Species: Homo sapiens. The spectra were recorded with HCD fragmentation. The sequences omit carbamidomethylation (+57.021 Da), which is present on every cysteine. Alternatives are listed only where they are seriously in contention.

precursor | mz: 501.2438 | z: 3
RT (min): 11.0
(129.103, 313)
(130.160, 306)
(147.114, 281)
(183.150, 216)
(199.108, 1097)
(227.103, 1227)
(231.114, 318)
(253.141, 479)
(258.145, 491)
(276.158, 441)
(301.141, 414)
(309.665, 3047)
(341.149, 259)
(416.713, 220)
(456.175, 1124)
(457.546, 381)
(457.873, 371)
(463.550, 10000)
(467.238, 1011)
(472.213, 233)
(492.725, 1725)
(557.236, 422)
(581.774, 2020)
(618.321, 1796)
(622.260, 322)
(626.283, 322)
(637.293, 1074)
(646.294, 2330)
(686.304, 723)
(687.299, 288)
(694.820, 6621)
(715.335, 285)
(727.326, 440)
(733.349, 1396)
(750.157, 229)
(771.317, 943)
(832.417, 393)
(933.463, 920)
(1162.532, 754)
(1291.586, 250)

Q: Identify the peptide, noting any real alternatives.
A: IPENDTVDGREEK (0.99)

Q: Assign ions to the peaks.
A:
- 463.55: y_12+++
- 694.82: y_12++
- 309.67: y_5++
- 646.29: y_11++
- 581.77: y_10++
- 618.32: y_5
- 733.35: y_6
- 227.10: int(PE)
- 456.18: int(PEND)
- 199.11: int(PE-CO)
- 637.29: y_11-H2O++
- 467.24: y_8++
- 933.46: y_8
- 1162.53: y_10
- 686.30: y_12-NH3++
- 258.15: y_2-H2O
- 276.16: y_2
- 832.42: y_7
- 129.10: y_1-H2O
- 715.34: y_6-H2O
- 147.11: y_1
- 341.15: int(PEN)
- 1291.59: y_11
- 472.21: int(GREE)
- 416.71: y_7++
- 183.15: a_2